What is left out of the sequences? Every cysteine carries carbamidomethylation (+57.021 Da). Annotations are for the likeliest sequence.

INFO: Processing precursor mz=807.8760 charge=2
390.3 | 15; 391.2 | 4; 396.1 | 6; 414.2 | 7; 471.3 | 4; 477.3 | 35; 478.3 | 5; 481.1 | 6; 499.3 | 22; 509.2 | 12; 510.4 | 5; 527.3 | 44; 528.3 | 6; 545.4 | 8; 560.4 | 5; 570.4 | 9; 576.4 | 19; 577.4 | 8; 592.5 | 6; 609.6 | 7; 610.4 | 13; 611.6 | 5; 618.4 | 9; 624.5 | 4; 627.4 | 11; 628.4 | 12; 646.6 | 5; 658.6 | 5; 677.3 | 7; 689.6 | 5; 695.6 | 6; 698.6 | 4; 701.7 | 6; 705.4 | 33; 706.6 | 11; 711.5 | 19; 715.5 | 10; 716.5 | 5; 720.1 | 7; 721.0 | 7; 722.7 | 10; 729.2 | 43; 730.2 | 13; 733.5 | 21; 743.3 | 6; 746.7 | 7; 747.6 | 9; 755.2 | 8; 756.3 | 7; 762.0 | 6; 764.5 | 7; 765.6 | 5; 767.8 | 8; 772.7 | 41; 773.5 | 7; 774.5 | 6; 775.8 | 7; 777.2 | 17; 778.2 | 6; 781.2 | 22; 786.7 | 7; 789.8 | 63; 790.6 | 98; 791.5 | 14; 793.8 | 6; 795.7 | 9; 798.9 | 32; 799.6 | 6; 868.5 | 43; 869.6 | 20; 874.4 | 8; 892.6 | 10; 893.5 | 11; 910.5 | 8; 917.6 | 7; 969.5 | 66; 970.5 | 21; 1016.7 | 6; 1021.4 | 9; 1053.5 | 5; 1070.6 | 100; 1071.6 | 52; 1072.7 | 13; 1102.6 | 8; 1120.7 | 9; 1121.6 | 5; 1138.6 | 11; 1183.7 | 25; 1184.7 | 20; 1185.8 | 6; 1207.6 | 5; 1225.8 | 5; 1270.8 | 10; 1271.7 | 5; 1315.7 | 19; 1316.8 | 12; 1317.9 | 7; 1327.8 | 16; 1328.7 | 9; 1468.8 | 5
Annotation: {"y4": 390.3, "y5": 477.3, "y6": 576.4, "y7": 705.4, "y8": 868.5, "y9": 969.5, "y10": 1070.6, "y11": 1183.7, "y11++": 592.5, "y12": 1270.8, "y13": 1327.8, "y14++": 729.2, "b6": 545.4, "b8": 747.6, "b9": 910.5, "b11": 1138.6, "b12": 1225.8, "b15": 1468.8, "y10-NH3": 1053.5, "b5-H2O": 414.2, "b6-H2O": 527.3, "b7-H2O": 628.4, "b11-H2O": 1120.7, "b12-H2O": 1207.6, "a7": 618.4, "precursor-H2O++": 798.9, "y4 iso1": 391.2, "y5 iso1": 478.3, "y6 iso1": 577.4, "y7 iso1": 706.6, "y8 iso1": 869.6, "y9 iso1": 970.5, "y10 iso1": 1071.6, "b11-H2O iso1": 1121.6, "y11 iso1": 1184.7, "y12 iso1": 1271.7, "y13 iso1": 1328.7}
Possible peptides:
  GTEGSLTTYEVSGADK (99%)
Modified residues: none
Molecular formula: C67H107N17O29
Calculated monoisotopic mass: 1613.7421 Da
Mass error: -2.9 ppm
Share of listed intensity explained: 50%
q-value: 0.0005
Precursor neutral mass: 1613.737 Da
Peptide ends: one end was not made by the enzyme

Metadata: The sample was sourced from Bacillus subtilis subsp. subtilis str. 168. Recorded for this sample: strain: 168 trp+; material: cells (intracellular proteins); extract: Lys-C digest; method: LTQ Orbitrap Elite, CID. MS/MS fragmentation: CID. Fragment m/z values are accurate only to about 0.5.